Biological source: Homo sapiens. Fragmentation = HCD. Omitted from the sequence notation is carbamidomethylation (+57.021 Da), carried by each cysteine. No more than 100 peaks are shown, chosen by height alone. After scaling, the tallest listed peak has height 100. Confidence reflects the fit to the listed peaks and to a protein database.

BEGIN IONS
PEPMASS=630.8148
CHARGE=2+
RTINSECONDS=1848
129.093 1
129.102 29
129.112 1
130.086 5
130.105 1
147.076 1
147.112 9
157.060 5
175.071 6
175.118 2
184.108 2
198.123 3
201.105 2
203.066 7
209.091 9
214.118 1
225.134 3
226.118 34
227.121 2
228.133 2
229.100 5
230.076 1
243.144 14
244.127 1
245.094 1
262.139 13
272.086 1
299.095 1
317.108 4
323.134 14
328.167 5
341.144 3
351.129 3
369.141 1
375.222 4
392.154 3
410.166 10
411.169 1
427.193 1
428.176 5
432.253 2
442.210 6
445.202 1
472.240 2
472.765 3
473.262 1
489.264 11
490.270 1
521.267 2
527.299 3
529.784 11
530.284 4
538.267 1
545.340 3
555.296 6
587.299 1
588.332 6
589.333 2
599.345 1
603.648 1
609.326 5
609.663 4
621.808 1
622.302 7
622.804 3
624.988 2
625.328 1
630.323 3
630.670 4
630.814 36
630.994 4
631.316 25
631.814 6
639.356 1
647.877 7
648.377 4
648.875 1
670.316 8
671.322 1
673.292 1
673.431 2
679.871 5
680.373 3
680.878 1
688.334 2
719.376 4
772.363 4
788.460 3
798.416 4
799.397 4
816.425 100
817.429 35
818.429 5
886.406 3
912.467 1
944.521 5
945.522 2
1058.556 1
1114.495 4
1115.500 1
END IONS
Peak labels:
147.112,y1
262.139,y2
375.222,y3
489.264,y4
588.332,y5
719.376,y6
816.425,y7
944.521,y8
472.765,y8^2
1058.556,y9
529.784,y9^2
587.299,y10^2
203.066,b2
317.108,b3
445.202,b4
673.292,b6
772.363,b7
886.406,b8
129.102,y1-H2O
130.086,y1-NH3
244.127,y2-H2O
472.240,y4-NH3
798.416,y7-H2O
799.397,y7-NH3
521.267,y9-NH3^2
299.095,b3-H2O
427.193,b4-H2O
428.176,b4-NH3
175.071,a2
621.808,precursor-H2O^2
622.302,precursor-NH3^2
630.814,precursor^2
201.105,internal-PM-CO
214.118,internal-VN
228.133,internal-NL
229.100,internal-PM
230.076,internal-DN
243.144,internal-NK
328.167,internal-PMV
442.210,internal-PMVN
555.296,internal-PMVNL
670.316,internal-PMVNLD
130.105,y1-H2O iso1
490.270,y4 iso1
530.284,y9^2 iso1
589.333,y5 iso1
622.804,precursor-NH3^2 iso1
631.316,precursor^2 iso1
631.814,precursor^2 iso2
671.322,internal-PMVNLD iso1
817.429,y7 iso1
818.429,y7 iso2
945.522,y8 iso1
Candidate: SDNKPMVNLDK
Conf.: 0.99
Formula: C52H89N15O19S; Monoisotopic mass: 1259.6180 Da; Cleavages seen: 10 of 10; Residues the ladder does not order: none